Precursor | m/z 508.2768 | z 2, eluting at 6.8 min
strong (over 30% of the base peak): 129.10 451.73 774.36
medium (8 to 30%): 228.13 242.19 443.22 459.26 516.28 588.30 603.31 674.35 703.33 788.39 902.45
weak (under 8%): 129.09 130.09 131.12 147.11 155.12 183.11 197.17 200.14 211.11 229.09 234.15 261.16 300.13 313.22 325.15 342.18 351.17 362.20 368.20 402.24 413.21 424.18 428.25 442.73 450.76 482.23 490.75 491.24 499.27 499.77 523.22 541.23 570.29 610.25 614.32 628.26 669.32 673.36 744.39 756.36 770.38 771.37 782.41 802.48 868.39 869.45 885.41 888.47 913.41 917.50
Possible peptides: {"IKADEGPASK": "very high, 99%"}
Mods: none
Molecular formula: C43H74N12O16
Explained intensity: 71%
Cleavages seen: 8 of 9
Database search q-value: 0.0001
Order taken from the database: P7-A8
Marked peaks: y1 147.11, y2 234.15, y4 402.24, y5 459.26, y6 588.30, y7 703.33, y8 774.36, y9 902.45, y9 2+ 451.73, b2 242.19, b3 313.22, b4 428.25, b6 614.32, b8 782.41, b9 869.45, y1-H2O 129.10, y1-NH3 130.09, y6-H2O 570.29, y8-H2O 756.36, y9-H2O 2+ 442.73, y9-NH3 2+ 443.22, precursor-H2O 2+ 499.27, precursor-NH3 2+ 499.77, int(KA) 200.14
Another precursor seems to contribute: LNNASGPTGGK [z=2] - b2 228.13, y3 261.16, b3 342.18, y4 362.20, b4 413.21, y6 516.28, y7 603.31, y8 674.35, y9 788.39

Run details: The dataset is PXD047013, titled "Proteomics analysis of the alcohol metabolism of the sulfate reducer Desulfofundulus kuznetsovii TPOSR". Species sampled: Desulfofundulus sp. TPOSR. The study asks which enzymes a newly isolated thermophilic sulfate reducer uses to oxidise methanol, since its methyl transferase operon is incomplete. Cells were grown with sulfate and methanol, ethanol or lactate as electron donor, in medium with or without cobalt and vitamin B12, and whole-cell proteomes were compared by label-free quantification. Sample conditions: strain: TPOSR (DSM 110707); genome: GCF_011393055.1; material: cells; treatment: lactate (20 mM) as electron donor; time: mid-exponential phase. Protein cleavage by trypsin. Note that the data were acquired on Orbitrap Exploris 480 with HCD fragmentation.